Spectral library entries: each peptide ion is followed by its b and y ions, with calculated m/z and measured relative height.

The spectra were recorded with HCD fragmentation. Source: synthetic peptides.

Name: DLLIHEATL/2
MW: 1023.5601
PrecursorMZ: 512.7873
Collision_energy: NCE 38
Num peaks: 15
132.102 789 y1
229.118 999 b2
233.150 469 y2
304.187 6 y3
342.202 442 b3
361.198 6 b6++
433.229 32 y4
455.286 80 b4
570.288 361 y5
592.345 211 b5
683.372 96 y6
721.388 295 b6
792.425 130 b7
796.456 70 y7
893.473 26 b8

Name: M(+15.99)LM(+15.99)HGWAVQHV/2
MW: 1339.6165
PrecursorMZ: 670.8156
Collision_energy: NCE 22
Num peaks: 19
255.145 585 y2
261.127 58 b2
383.204 216 y3
408.162 85 b3
482.272 101 y4
540.756 114 y9++
543.747 37 b9++
545.221 81 b4
553.309 104 y5
602.242 49 b5
612.276 999 b10++
739.389 33 y6
788.322 74 b6
796.410 158 y7
859.359 110 b7
933.469 147 y8
958.427 267 b8
1080.504 57 y9
1086.486 527 b9

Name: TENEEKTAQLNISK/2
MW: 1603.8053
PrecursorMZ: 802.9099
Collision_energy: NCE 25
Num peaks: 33
147.113 124 y1
231.098 191 b2
234.145 577 y2
345.140 84 b3
347.229 156 y3
461.272 245 y4
474.183 192 b4
516.236 30 b9++
566.322 25 y10++
572.778 78 b10++
574.356 164 y5
603.226 164 b5
629.799 207 b11++
630.843 58 y11++
686.341 114 b12++
687.865 999 y12++
702.414 121 y6
729.857 58 b13++
731.321 75 b6
752.386 63 y13++
773.452 247 y7
832.368 134 b7
874.499 487 y8
903.405 96 b8
1002.594 334 y9
1031.464 126 b9
1131.637 248 y10
1144.548 145 b10
1258.591 147 b11
1260.679 76 y11
1371.675 207 b12
1374.722 90 y12
1458.707 55 b13

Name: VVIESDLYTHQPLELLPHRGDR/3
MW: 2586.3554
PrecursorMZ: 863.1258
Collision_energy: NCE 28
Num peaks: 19
175.119 332 y1
199.144 746 b2
312.228 152 b3
369.194 95 y6++
643.325 146 b11++
643.330 146 b6
651.867 265 y11++
715.897 179 y12++
737.380 62 y6
756.414 84 b7
784.426 296 y13++
834.950 493 y14++
916.482 543 y15++
973.024 404 y16++
1030.537 279 y17++
1074.053 999 y18++
1138.575 721 y19++
1195.117 862 y20++
1207.129 141 b21++

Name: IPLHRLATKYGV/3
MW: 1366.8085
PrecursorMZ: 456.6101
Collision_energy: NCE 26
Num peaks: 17
118.086 9 y1
175.108 15 y2
211.144 61 b2
309.198 8 b5++
338.171 29 y3
454.272 19 y8++
466.266 12 y4
515.830 7 b9++
522.801 250 y9++
567.314 18 y5
579.343 343 y10++
597.361 5 b10++
627.870 999 y11++
638.351 11 y6
751.435 9 y7
907.536 10 y8
1044.595 8 y9